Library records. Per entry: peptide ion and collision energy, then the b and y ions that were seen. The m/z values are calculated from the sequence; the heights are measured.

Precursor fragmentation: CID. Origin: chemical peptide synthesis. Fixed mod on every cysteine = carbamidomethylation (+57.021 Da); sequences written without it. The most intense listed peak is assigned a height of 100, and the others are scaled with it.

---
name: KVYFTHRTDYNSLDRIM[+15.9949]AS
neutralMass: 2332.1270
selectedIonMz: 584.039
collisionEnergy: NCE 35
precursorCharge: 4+
x: [177.087, 196.121, 228.171, 259.475, 297.157, 311.508, 320.179, 324.122, 354.671, 383.533, 391.234, 411.213, 437.206, 437.888, 475.902, 504.913, 511.750, 517.283, 538.302, 542.607, 580.950, 593.282, 593.308, 599.285, 632.983, 639.350, 648.307, 656.328, 670.678, 701.319, 702.662, 708.334, 735.685, 756.865, 776.409, 779.370, 813.407, 821.419, 870.921, 898.423, 908.451, 932.510, 1005.513, 1022.494, 1033.558, 1053.489, 1103.023, 1114.549, 1148.585, 1185.557]
intensity: [4, 1, 2, 1, 1, 1, 1, 7, 2, 3, 1, 9, 4, 4, 35, 100, 5, 9, 7, 23, 1, 7, 7, 2, 10, 3, 2, 13, 80, 3, 6, 91, 28, 62, 3, 6, 8, 19, 4, 3, 7, 1, 1, 1, 1, 1, 1, 1, 1, 1]
label: ["y_2", "b_3++", "b_2", "b_6+++", "y_5++", "b_7+++", "b_5++", "y_3", "y_6++", "b_9+++", "b_3", "y_7++", "y_4", "b_10+++", "b_11+++", "b_12+++", "y_9++", "b_8++", "b_4", "b_13+++", "b_14+++", "y_10++", "y_5", "y_15+++", "b_15+++", "b_5", "y_16+++", "b_10++", "b_16+++", "y_12++", "y_17+++", "y_6", "y_18+++", "b_12++", "b_6", "y_13++", "b_13++", "y_7", "b_14++", "y_15++", "y_8", "b_7", "b_16++", "y_9", "b_8", "y_17++", "y_18++", "b_18++", "b_9", "y_10"]

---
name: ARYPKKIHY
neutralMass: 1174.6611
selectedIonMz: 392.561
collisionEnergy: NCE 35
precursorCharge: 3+
x: [160.074, 182.081, 196.108, 228.146, 244.634, 280.663, 308.682, 319.140, 344.711, 372.729, 429.271, 432.224, 474.769, 497.801, 552.819, 560.319, 616.357, 688.414, 744.452, 785.467, 857.536, 948.530]
intensity: [1, 24, 1, 14, 1, 6, 5, 6, 1, 9, 3, 9, 5, 100, 1, 14, 12, 1, 2, 1, 3, 1]
label: ["y_2++", "y_1", "b_3++", "b_2", "b_4++", "y_4++", "b_5++", "y_2", "y_5++", "b_6++", "b_7++", "y_3", "y_7++", "b_8++", "y_8++", "y_4", "b_5", "y_5", "b_6", "y_6", "b_7", "y_7"]

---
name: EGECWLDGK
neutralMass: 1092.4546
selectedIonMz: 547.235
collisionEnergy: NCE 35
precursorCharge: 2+
x: [187.071, 204.134, 309.666, 316.114, 319.161, 389.681, 432.245, 454.203, 476.145, 482.713, 618.325, 662.224, 775.308, 778.355, 890.335, 907.398, 947.356, 964.419]
intensity: [2, 35, 1, 4, 100, 16, 91, 7, 2, 2, 73, 3, 5, 25, 11, 2, 2, 2]
label: ["b_2", "y_2", "y_5++", "b_3", "y_3", "y_6++", "y_4", "y_7++", "b_4", "y_8++", "y_5", "b_5", "b_6", "y_6", "b_7", "y_7", "b_8", "y_8"]

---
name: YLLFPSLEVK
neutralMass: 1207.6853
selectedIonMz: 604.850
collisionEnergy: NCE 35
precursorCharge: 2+
x: [246.181, 277.155, 288.174, 336.700, 375.224, 390.239, 410.234, 466.776, 488.308, 523.318, 537.307, 575.340, 634.360, 672.393, 819.461, 834.476, 932.545, 963.519, 1045.629, 1062.587]
intensity: [1, 10, 1, 1, 1, 17, 1, 5, 2, 1, 43, 2, 1, 100, 16, 1, 25, 2, 1, 3]
label: ["y_2", "b_2", "y_5++", "y_6++", "y_3", "b_3", "y_7++", "y_8++", "y_4", "y_9++", "b_4", "y_5", "b_5", "y_6", "y_7", "b_7", "y_8", "b_8", "y_9", "b_9"]